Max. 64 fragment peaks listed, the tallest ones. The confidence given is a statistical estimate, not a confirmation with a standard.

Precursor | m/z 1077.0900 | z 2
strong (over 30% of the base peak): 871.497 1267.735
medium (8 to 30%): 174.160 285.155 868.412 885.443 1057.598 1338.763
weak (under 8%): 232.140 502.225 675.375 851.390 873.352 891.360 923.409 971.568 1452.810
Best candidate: GLNVTNTNAPISVPVGTATLGR at M+1, 90%
PTMs: none | Matched intensity: 83% | Order taken from the database: G1-N3, V4-T7, P10-I11, S12-V13, P14-V15, G16-L20, G21-R22
Peaks accounted for:
232.140 → y2
675.375 → y7
871.497 → y9
1057.598 → y11
1267.735 → y13
1338.763 → y14
1452.810 → y15
285.155 → b3
885.443 → b9
868.412 → b9-NH3

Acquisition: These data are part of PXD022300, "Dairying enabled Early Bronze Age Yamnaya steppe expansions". Experimental condition: organism: Homo sapiens; material: dental calculus (ancient). Protease used: trypsin. Source instrument: Q Exactive HF.